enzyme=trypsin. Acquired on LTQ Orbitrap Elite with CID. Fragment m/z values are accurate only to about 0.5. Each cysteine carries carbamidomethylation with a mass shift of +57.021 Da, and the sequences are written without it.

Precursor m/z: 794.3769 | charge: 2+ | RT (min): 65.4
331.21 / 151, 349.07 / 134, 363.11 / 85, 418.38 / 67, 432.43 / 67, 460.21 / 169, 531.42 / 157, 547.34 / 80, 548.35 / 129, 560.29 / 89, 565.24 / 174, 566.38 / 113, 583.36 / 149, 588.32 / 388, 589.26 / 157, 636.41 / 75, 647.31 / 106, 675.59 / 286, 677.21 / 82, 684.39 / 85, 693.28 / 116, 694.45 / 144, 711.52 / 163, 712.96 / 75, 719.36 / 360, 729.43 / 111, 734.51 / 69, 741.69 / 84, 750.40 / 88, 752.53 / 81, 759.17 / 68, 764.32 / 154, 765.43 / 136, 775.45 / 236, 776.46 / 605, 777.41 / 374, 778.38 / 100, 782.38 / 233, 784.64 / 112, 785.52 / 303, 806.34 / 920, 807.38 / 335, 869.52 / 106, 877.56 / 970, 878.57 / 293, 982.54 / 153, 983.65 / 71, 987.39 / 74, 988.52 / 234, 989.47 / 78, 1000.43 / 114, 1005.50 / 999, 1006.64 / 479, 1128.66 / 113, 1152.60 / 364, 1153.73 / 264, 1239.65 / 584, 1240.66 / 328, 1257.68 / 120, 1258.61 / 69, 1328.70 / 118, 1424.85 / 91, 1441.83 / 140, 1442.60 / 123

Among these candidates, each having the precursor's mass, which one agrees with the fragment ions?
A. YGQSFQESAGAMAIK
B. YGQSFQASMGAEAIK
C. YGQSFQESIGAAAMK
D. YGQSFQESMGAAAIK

Answer: B
Per candidate, the matched b and y ions number 14 for A, 23 for B, 13 for C and 14 for D.

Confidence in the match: very strong
Peak assignments: 1005.50 y10 | 877.56 y9 | 806.34 y8 | 1239.65 y12 | 1006.64 y10 isotope | 588.32 y6 | 1152.60 y11 | 719.36 y7 | 807.38 y8 isotope | 1240.66 y12 isotope | 785.52 p-H2O^2+ | 878.57 y9 isotope | 1153.73 y11 isotope | 988.52 y10-NH3 | 782.38 b7 | 565.24 b5-H2O | 460.21 y4 | 589.26 y6 isotope | 531.42 y5 | 764.32 b7-H2O | 331.21 y3 | 583.36 b5 | 694.45 b6-NH3 | 349.07 b3 | 1257.68 b12 | 1328.70 b13 | 693.28 b6-H2O | 1000.43 b9 | 869.52 b8 | 1424.85 y14 | 684.39 y13^2+ | 989.47 y10-NH3 isotope | 712.96 y14^2+ | 987.39 y10-H2O | 1258.61 b12 isotope | 418.38 b4-H2O